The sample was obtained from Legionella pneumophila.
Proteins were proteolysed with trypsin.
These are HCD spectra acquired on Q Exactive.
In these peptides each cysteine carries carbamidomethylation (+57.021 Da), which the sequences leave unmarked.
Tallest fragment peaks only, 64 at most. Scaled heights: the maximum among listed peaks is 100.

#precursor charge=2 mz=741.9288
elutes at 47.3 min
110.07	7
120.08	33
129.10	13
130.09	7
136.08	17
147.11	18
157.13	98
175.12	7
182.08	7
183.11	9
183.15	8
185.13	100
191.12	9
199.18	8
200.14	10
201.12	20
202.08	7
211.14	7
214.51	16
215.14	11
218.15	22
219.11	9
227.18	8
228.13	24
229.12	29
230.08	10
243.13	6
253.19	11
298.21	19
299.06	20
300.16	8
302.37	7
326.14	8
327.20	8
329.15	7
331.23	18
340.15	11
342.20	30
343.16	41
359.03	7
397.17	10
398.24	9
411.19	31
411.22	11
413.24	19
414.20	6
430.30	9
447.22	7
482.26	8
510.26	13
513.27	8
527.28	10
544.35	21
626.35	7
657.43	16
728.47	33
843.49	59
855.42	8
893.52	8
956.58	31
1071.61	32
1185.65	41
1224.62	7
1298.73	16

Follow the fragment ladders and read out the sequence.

Since the precursor at m/z 741.9288 has charge 2+, its neutral mass is 1481.843 Da.

y series, reading in from the C-terminus, initial value water plus a proton (19.018):
y1 147.11: +128.09 = K
y2 218.15: +71.04 = A
y3 331.23: +113.08 = L/I
y4 430.30: +99.07 = V
y5 544.35: +114.05 = N
y6 657.43: +113.08 = L/I
y7 728.47: +71.04 = A
y8 843.49: +115.02 = D
y9 956.58: +113.09 = L/I
y10 1071.61: +115.03 = D
y11 1185.65: +114.04 = N
y12 1298.73: +113.08 = L/I
Step from the final y ion to the whole peptide (MH+): 184.12 = perhaps A + L/I (order unknown)

The b series goes from the N-terminus, and its starting value is a proton (1.007):
b2 185.13: +184.12 = perhaps A + L/I (order unknown)
b3 298.21: +113.08 = L/I
b5 527.28: +229.07 = perhaps D + N (order unknown)

That gives [184.12]LNDLDALNVLAK; these steps do not settle the rest. Each L may be isoleucine.

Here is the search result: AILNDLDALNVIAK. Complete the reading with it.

AI accounts for the 184.12 gap (calc. 184.121).
Whole peptide: calculated 1481.845 Da, measured 1481.843.

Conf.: firm, 99%
Ions assigned: {"147.11": "y1", "218.15": "y2", "331.23": "y3", "430.30": "y4", "544.35": "y5", "657.43": "y6", "728.47": "y7", "843.49": "y8", "956.58": "y9", "1071.61": "y10", "1185.65": "y11", "1298.73": "y12", "185.13": "b2", "298.21": "b3", "527.28": "b5", "129.10": "y1-H2O", "130.09": "y1-NH3", "200.14": "y2-H2O", "201.12": "y2-NH3", "510.26": "b5-NH3", "157.13": "a2", "199.18": "internal IL-CO", "202.08": "internal ND-CO", "227.18": "internal IL", "228.13": "internal LN", "229.12": "internal DL", "230.08": "internal ND", "300.16": "internal LDA", "327.20": "internal LNV", "343.16": "internal LND", "398.24": "internal ALNV", "413.24": "internal LDAL", "414.20": "internal DALN"}